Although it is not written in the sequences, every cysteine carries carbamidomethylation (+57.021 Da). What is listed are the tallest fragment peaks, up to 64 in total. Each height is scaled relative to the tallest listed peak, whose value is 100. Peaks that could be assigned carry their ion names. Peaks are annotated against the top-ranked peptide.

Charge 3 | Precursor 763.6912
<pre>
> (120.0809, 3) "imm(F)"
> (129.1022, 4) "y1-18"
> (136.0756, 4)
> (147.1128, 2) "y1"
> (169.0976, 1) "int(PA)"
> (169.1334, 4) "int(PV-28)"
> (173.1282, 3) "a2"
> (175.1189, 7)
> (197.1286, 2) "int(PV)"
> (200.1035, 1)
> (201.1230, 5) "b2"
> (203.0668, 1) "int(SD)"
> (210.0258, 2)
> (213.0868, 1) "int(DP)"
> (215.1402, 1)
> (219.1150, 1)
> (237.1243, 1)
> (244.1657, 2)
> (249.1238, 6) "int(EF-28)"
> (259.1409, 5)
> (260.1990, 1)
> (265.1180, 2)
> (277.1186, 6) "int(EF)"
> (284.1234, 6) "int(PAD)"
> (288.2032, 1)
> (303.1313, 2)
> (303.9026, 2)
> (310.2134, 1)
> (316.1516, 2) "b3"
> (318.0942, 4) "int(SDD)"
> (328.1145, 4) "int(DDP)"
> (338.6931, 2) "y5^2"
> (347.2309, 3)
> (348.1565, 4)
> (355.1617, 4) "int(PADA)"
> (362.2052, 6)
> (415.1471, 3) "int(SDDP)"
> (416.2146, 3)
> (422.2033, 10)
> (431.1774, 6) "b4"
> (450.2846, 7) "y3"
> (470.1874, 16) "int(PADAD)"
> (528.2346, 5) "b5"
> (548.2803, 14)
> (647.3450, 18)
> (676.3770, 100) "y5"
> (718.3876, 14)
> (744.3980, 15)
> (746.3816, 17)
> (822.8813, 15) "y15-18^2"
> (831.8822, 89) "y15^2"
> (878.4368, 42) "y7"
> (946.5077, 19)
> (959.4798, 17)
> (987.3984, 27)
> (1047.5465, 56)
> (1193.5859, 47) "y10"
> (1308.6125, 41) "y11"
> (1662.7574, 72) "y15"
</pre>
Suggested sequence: LSDDPVPADADSEVSDPEFRK [99%]
Mods: none | Monoisotopic mass: 2288.0445 Da | Precursor error: +3.2 ppm | Matched intensity: 66% | Cleavages seen: 11 of 20 | Observed mass: 2288.052 Da | Order not shown by the fragments: L1-S2, P7-A10, S12-V14, S15-D16, P17-E18, F19-R20

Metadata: The sample analysed here came from Polytomella sp. SAG 198.80. Recorded for this sample: strain: SAG 198.80; material: cells; medium: HAP medium with acetate (1 gC/L); time: exponential growth phase. enzyme=trypsin. The experiment used Q Exactive HF as its mass spectrometer.